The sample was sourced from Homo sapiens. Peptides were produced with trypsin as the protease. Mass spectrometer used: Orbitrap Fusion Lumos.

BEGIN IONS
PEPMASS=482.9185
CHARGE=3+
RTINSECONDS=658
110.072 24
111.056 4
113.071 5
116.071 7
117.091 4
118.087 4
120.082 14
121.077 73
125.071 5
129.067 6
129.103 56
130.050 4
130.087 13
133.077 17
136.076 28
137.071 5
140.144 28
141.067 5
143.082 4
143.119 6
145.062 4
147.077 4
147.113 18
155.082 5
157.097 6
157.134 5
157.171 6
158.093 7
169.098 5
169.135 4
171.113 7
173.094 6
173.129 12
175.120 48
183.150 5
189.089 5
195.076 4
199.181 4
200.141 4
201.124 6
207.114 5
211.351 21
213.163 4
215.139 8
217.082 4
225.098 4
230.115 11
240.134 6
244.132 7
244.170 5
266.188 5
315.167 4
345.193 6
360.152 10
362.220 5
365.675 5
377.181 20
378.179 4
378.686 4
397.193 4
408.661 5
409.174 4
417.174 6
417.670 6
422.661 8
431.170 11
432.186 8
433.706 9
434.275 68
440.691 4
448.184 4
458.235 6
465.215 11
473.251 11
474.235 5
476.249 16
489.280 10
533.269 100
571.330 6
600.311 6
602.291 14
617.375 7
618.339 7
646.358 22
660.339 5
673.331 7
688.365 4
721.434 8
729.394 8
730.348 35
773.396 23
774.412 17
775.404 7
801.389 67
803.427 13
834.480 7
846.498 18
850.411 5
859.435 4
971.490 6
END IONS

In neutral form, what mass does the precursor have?
First m/z − 1.00728, then × 3: 1445.734 Da.

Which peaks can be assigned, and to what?
y1 +R 175.120, y3 +SD 377.181, y4 +V 476.249, y5 +G 533.269, y6 +L 646.358, y8 +GA 774.412, b3 +SRT 345.193, b4 +Q 473.251, b5 +E 602.291, b6 +A 673.331, b7 +G 730.348, b7²⁺ 365.675, b8 +A 801.389, b10 +LG 971.490, y1-NH3 158.093, y3-NH3 360.152, y4-H2O 458.235, y4-NH3²⁺ 230.115, y6-NH3²⁺ 315.167, a8 773.396, internal-GVS 244.132

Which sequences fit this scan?
SRTQEAGALGVSDR, probability 0.99

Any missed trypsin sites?
Missed after R2; count 1.